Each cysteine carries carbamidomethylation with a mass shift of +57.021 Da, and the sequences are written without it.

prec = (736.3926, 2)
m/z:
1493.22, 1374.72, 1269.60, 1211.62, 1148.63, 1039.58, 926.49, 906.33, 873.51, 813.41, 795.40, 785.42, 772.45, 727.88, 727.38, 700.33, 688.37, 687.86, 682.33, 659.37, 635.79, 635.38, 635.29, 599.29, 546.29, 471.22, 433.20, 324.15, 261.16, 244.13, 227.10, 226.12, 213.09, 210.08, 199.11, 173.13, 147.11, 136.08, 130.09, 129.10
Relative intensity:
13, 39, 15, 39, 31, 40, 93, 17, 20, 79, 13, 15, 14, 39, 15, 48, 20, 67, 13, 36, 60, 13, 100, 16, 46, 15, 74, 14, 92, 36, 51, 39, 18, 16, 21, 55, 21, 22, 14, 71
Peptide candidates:
1) PPEFQTIIIGDNK | 0.99
Mods: none
Elemental formula: C67H106N16O21
Error: -0.8 ppm
Matched intensity: 72%
Backbone bonds with an ion: 10 of 12
Species: Homo sapiens
Neutral mass: 1470.771 Da
Order taken from the database: P2-E3, G10-D11
Fragment ions:
y1-H2O: 129.10
y1-NH3: 130.09
y1: 147.11
internal PE-CO: 199.11
internal PE: 227.10
y2-NH3: 244.13
y2: 261.16
b3: 324.15
y4: 433.20
b4: 471.22
y5: 546.29
b5: 599.29
y6: 659.37
y12++: 687.86
b6: 700.33
precursor-H2O++: 727.38
precursor-NH3++: 727.88
y7: 772.45
a7: 785.42
b7-H2O: 795.40
b7: 813.41
y8: 873.51
b8: 926.49
b9: 1039.58
y10: 1148.63
b11: 1211.62
y12: 1374.72

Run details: Sample species: Homo sapiens. Precursor fragmentation: HCD.